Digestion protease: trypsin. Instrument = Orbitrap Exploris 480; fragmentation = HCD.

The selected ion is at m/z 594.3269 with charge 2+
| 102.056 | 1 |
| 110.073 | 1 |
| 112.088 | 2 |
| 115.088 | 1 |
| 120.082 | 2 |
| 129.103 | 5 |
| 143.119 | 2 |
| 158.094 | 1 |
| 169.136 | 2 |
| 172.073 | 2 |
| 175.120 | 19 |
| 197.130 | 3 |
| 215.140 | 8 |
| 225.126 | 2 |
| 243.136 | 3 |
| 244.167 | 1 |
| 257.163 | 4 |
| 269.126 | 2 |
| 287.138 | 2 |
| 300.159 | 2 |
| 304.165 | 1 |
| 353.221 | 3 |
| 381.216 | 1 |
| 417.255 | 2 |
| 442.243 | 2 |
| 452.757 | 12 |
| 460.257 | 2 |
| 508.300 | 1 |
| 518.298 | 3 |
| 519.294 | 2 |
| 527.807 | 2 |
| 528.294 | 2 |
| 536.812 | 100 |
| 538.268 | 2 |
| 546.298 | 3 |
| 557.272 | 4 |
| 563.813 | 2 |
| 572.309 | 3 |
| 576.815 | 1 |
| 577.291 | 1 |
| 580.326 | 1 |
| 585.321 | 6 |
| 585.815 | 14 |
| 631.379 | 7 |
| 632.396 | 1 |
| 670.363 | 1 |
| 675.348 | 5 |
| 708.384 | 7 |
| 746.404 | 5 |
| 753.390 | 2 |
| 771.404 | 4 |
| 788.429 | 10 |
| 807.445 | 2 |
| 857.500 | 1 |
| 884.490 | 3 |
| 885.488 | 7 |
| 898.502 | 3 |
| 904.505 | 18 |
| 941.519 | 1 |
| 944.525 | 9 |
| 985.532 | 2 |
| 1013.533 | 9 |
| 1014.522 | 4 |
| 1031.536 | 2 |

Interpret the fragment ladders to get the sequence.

The precursor at m/z 594.3269, charge 2+, has a neutral mass of 1186.639 Da.

y ions in order from the C-terminus, measured from water plus a proton (19.018):
y1 175.120: +156.102 = R
y2 304.165: +129.045 = E
y4 518.298: +214.133 = maybe L/I + T; order not shown
y5 631.379: +113.081 = L/I
y6 746.404: +115.025 = D
Interval from the last y ion to the full peptide (MH+): 441.24 = unidentified residues

b series read N-terminus first; origin at a proton (1.007):
b? 442.243: +441.236 = unidentified residues
b? 557.272: +115.029 = D
b? 670.363: +113.091 = L/I
b? 771.404: +101.041 = T
b? 884.490: +113.086 = L/I
b? 1013.533: +129.043 = E
(MH+ - H2O) less the final b ion: 156.10 = R

These singly charged ions give only part of the sequence: [gap 441.236]DLTLER. Each L may be isoleucine.

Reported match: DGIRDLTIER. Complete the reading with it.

DGIR accounts for the 441.236 gap (calc. 441.234).
Calculated mass 1186.631 Da; observed 1186.639 Da.

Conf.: firm
Peak assignments:
ion	m/z
y1	175.120
y2	304.165
y4	518.298
y5	631.379
y6	746.404
y8++	508.300
y9++	536.812
b4	442.243
b5	557.272
b6	670.363
b7	771.404
b8	884.490
b9	1013.533
y1-NH3	158.094
y2-NH3	287.138
y7-NH3	885.488
y9-H2O++	527.807
y9-NH3++	528.294
b7-H2O	753.390
a9	985.532
precursor-H2O++	585.321
precursor-NH3++	585.815
internal LT-H2O	197.130
internal LT	215.140
E immonium	102.056
R-NH3 immonium	112.088
Likely interfering peptide: EIGVLESQGVR (2+), giving b2 243.136, b3 300.159, y6 675.348, y7 788.429, y9 944.525